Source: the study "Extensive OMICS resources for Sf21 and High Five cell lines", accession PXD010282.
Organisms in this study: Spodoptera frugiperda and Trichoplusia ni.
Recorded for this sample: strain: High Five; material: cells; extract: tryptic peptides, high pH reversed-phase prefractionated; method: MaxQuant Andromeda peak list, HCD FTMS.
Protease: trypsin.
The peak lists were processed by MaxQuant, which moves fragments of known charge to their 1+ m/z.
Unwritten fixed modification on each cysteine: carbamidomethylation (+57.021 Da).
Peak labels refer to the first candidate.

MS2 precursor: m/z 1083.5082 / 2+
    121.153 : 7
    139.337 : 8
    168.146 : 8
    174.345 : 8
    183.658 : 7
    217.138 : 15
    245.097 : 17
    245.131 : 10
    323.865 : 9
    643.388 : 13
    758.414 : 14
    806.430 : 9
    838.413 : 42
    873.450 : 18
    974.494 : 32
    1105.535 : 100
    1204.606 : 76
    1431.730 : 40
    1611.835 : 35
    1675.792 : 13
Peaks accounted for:
643.388  y6
758.414  y7 +D
873.450  y8 +N[+0.9840]
974.494  y9 +T
1105.535  y10 +M
1204.606  y11 +V
1431.730  y14 +GGI
1675.792  y16 +PM[+15.9949]
838.413  y16++
245.131  b2 +ML
217.138  a2
245.097  int. PM[+15.9949]
Peptide call: MLMDPM[+15.9949]GGIVMTN[+0.9840]DGNAILR, probability 85%
Modified residues: oxidation on M6 and deamidation on N13; Calculated monoisotopic mass: 2164.9989 Da; Precursor mass error: +1.4 ppm; Intensity explained: 81%; Cleavages seen: 9 of 19; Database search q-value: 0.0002; Neutral mass: 2165.002 Da